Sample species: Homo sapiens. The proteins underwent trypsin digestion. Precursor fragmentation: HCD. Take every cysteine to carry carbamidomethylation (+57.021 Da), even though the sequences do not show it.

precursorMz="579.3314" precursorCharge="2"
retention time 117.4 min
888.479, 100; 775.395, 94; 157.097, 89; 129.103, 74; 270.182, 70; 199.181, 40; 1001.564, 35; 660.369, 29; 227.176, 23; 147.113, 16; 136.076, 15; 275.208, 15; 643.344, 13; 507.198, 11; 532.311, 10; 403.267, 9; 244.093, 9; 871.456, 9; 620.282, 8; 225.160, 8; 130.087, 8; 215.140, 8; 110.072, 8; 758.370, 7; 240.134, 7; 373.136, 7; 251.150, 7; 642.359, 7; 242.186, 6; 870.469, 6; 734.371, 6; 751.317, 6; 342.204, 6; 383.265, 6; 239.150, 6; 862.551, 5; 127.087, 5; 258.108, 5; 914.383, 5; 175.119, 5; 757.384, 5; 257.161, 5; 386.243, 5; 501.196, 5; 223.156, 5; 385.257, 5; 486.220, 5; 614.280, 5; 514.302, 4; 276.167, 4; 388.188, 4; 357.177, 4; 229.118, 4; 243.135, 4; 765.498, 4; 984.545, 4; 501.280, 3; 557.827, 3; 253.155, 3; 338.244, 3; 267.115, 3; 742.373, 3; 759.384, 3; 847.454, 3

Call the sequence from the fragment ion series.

Precursor m/z = 579.3314, charge = 2+, neutral mass = 1156.648 Da.

y series read C-terminus first; origin at water plus a proton (19.018):
y1 147.113: +128.095 = K
y2 275.208: +128.095 = K
y3 403.267: +128.059 = Q
y4 532.311: +129.044 = E
y5 660.369: +128.058 = Q
y6 775.395: +115.026 = D
y7 888.479: +113.084 = L/I
y8 1001.564: +113.085 = L/I
Between the last y ion and the whole peptide (MH+): 156.09 = possibly R, or G + V

b series from the N-terminal end, starting value H+ (1.007):
b? 157.097: +156.090 = possibly R, or G + V
b? 270.182: +113.085 = L/I
b? 383.265: +113.083 = L/I

Sequence with mass gaps: {156.090}LLDQEQKK. Any L could be I.

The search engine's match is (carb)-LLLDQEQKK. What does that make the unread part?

(carb)-L weighs 156.090, for the gap of 156.090.
The peptide's calculated mass is 1156.645 Da.

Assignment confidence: 99%
Assignments: 129.103 a1, 130.087 y1-NH3, 147.113 y1, 157.097 b1, 199.181 internal-LL-CO, 227.176 internal-LL, 229.118 internal-LD, 242.186 a2, 244.093 internal-DQ, 257.161 internal-QK, 258.108 internal-QE, 270.182 b2, 275.208 y2, 342.204 internal-LLD, 357.177 internal-LDQ, 373.136 internal-DQE, 383.265 b3, 385.257 y3-H2O, 386.243 y3-NH3, 403.267 y3, 486.220 internal-LDQE, 501.196 internal-DQEQ, 501.280 y8++, 514.302 y4-H2O, 532.311 y4, 642.359 y5-H2O, 643.344 y5-NH3, 660.369 y5, 757.384 y6-H2O, 758.370 y6-NH3, 775.395 y6, 870.469 y7-H2O, 871.456 y7-NH3, 888.479 y7, 984.545 y8-NH3, 1001.564 y8